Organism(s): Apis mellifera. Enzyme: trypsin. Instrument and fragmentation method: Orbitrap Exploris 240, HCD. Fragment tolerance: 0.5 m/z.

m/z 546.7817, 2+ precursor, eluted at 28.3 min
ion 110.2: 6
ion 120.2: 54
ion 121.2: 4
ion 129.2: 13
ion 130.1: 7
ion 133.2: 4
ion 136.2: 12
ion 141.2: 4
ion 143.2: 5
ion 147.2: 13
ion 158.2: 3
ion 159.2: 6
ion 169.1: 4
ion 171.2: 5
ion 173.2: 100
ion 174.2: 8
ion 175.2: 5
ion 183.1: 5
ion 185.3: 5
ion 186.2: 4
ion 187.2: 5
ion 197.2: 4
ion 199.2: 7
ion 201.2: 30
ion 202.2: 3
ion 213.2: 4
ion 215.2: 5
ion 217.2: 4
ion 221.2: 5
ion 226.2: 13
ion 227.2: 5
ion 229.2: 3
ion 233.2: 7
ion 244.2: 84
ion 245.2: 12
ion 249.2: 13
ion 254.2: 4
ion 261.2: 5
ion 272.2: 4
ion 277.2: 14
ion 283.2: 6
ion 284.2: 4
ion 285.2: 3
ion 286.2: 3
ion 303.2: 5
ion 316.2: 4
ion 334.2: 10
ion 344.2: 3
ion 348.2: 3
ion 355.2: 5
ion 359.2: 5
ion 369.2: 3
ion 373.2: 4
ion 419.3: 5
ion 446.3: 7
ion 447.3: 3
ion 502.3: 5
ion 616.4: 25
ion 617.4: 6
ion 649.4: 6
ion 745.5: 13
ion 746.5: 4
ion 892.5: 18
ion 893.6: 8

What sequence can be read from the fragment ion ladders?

For the precursor at m/z 546.7817 in charge state 2+, the neutral mass is 1091.549 Da.

From a start of water plus a proton (19.018), the y ions read from the C-terminal end:
y1 147.2: +128.2 = K/Q
y2 244.2: +97.0 = P
y3 359.2: +115.0 = D
y4 446.3: +87.1 = S
y6 616.4: +170.1 = maybe A + V, or G + L/I; order not shown
y7 745.5: +129.1 = E
y8 892.5: +147.0 = F
How far from the last y ion to MH+? 200.1 = maybe A + E, or C + P, or L/I + S, or T + V; order not shown

b series read N-terminus first; origin at a proton (1.007):
b2 201.2: +200.2 = maybe A + E, or C + P, or L/I + S, or T + V; order not shown
b3 348.2: +147.0 = F

Sequence with mass gaps: <200.2>FE<170.1>SDP(K/Q).

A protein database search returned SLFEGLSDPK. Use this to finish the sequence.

200.2 Da is SL, whose residues add up to 200.116.
170.1 Da is GL, whose residues add up to 170.106.
Its calculated mass is 1091.550 Da, and the precursor gives 1091.549.

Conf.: confident, 99%
Interpreted peaks: imm(F) = 120.2, y1-H2O = 129.2, y1 = 147.2, a2 = 173.2, b2-H2O = 183.1, b2 = 201.2, y2-H2O = 226.2, y2 = 244.2, b3 = 348.2, y3 = 359.2, y7 2+ = 373.2, y4 = 446.3, y6 = 616.4, y6 M+1 = 617.4, y7 = 745.5, y7 M+1 = 746.5, y8 = 892.5, y8 M+1 = 893.6